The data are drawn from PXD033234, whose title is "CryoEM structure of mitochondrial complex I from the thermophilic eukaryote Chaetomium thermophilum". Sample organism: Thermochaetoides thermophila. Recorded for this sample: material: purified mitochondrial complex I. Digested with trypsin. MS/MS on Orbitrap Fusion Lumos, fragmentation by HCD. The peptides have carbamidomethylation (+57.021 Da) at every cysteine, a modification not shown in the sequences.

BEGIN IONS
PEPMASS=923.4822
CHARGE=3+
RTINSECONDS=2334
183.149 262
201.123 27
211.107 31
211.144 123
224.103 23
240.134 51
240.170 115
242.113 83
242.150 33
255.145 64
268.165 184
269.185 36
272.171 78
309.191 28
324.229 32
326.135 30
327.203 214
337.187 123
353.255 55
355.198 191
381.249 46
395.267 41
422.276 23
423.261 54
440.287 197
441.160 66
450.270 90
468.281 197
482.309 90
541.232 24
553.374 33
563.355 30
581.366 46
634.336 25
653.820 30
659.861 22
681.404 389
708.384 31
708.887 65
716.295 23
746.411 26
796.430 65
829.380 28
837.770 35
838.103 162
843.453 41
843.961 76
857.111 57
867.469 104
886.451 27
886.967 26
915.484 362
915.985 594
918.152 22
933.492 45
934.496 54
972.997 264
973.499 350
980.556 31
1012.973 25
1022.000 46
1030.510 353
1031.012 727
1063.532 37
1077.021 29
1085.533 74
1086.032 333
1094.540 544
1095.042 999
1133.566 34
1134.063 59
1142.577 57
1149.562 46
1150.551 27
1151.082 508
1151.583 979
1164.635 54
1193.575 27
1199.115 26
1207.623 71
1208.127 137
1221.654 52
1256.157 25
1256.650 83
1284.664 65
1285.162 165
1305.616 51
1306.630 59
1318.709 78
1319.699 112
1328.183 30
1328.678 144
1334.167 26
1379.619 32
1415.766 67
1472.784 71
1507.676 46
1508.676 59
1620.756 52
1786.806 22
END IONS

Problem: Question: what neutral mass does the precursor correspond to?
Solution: The neutral mass is 2767.425 Da, from (m/z − 1.00728) × 3.

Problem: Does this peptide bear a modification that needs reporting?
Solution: Modifications to report: none.

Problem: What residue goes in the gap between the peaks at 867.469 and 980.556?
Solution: The gap equals 113.087 and corresponds to leucine or isoleucine (L/I), which has a residue mass of 113.084.

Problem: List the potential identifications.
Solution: ISGPILQDDGSGRGPPGPSIADQAPIPR - near certain

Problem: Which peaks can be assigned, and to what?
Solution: b2 at 201.123, internal SGP-H2O at 224.103, b3-H2O at 240.134, internal SGP at 242.113, y2-NH3 at 255.145, internal GPI at 268.165, y2 at 272.171, internal PIL at 324.229, a4 at 327.203, b4-H2O at 337.187, b4 at 355.198, internal GPIL at 381.249, a5 at 440.287, b5-H2O at 450.270, b5 at 468.281, y4 at 482.309, a6 at 553.374, b6-H2O at 563.355, b6 at 581.366, y13^2 at 659.861, y6 at 681.404, y14^2 at 708.384, y7 at 796.430, y25^3 at 837.770, y17^2 at 843.453, y17^2 13C at 843.961, y8 at 867.469, y18^2 at 886.967, y19^2 at 915.484, y19^2 13C at 915.985, y20^2 at 972.997, y20^2 13C at 973.499, y9 at 980.556, y21-NH3^2 at 1022.000, y21^2 at 1030.510, y21^2 13C at 1031.012, y22-H2O^2 at 1085.533, y22-NH3^2 at 1086.032, y22^2 at 1094.540, y22^2 13C at 1095.042, y23-NH3^2 at 1142.577, y23^2 at 1151.082, y23^2 13C at 1151.583, y11 at 1164.635, y24-NH3^2 at 1199.115, y24^2 at 1207.623, y24^2 13C at 1208.127, y12 at 1221.654, y25^2 at 1256.157, y26^2 at 1284.664, y26^2 13C at 1285.162, y13 at 1318.709, y27^2 at 1328.183, y14 at 1415.766, y15 at 1472.784